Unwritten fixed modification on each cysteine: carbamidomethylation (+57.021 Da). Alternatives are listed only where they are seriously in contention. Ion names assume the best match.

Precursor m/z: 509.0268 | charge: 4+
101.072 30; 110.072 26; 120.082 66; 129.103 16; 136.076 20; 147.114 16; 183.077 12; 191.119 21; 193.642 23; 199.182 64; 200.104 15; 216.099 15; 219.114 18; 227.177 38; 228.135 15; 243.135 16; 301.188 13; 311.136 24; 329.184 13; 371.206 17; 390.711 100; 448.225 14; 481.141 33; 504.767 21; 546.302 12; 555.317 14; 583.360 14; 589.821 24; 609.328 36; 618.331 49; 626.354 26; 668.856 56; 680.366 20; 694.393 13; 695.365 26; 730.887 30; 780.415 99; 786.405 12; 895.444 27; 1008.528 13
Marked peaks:
m/z 147.11: y1 +K
m/z 546.30: y4 +RNE
m/z 780.42: y6 +PH
m/z 390.71: y6++
m/z 895.44: y7 +D
m/z 448.23: y7++
m/z 1008.53: y8 +I
m/z 504.77: y8++
m/z 589.82: y10++ +GI
m/z 618.33: y11++ +G
m/z 668.86: y12++ +T
m/z 227.18: b2 +LL
m/z 555.32: b5 +EAQ
m/z 626.35: b6 +A
m/z 129.10: y1-H2O
m/z 695.37: y13-H2O++
m/z 730.89: y14-H2O++
m/z 609.33: b6-NH3
m/z 680.37: b7-NH3
m/z 199.18: a2
m/z 200.10: int AQ
m/z 216.10: int TGG
m/z 228.14: int GGI
m/z 243.14: int LE
m/z 329.18: int TGGI
m/z 101.07: immonium Q
m/z 110.07: immonium H
ID: LLEAQAATGGIIDPHRNEK - confident
Calculated monoisotopic mass: 2032.0702 Da; Mass error: +3.9 ppm; Matched intensity: 75%; Bonds covered: 11 of 18; Species: Homo sapiens; Neutral mass: 2032.078 Da

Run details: Origin (species): Homo sapiens. Experimental condition: material: saliva; clinical group: healthy; fraction: 4. Fragmentation type: HCD.